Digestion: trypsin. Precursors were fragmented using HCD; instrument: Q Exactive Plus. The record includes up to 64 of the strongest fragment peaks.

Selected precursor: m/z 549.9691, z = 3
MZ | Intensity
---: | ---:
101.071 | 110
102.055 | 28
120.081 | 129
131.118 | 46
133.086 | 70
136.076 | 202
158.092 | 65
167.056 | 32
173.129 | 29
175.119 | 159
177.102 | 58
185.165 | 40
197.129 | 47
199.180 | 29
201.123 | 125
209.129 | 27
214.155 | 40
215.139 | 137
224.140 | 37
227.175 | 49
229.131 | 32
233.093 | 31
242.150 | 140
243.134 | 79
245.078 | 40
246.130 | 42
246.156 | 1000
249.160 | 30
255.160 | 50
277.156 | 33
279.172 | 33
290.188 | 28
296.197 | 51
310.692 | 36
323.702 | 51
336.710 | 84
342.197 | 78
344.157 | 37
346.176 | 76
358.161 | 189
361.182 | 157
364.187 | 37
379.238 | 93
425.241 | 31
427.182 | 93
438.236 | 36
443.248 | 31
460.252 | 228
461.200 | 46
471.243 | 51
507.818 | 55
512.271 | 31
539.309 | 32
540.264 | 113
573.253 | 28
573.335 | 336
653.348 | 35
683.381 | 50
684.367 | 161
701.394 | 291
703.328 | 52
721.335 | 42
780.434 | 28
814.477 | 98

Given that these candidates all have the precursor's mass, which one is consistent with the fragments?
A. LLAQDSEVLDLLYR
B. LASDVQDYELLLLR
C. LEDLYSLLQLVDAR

LEDLYSLLQLVDAR, choice C. Totals of matched b and y ions: 2 for A, 1 for B and 11 for C.

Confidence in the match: 0.99
What each peak is: 246.156 y2, 573.335 y5, 701.394 y6, 460.252 y4, 136.076 imm Y, 358.161 b3, 684.367 y6-NH3, 175.119 y1, 361.182 y3, 242.150 internal-LQ, 215.139 a2, 201.123 internal-SL, 101.071 imm Q, 814.477 y7, 243.134 b2, 342.197 y6-H2O^2+, 346.176 internal-LYS-H2O, 158.092 y1-NH3, 703.328 b6-H2O, 471.243 b4, 683.381 y6-H2O, 227.175 internal-LL, 721.335 b6, 245.078 internal-ED, 214.155 internal-LQ-CO, 364.187 internal-LYS, 344.157 y3-NH3, 277.156 internal-LY, 229.131 y2-NH3, 512.271 y13^3+, 443.248 a4, 249.160 internal-LY-CO, 199.180 internal-LL-CO, 173.129 internal-SL-CO, 102.055 imm E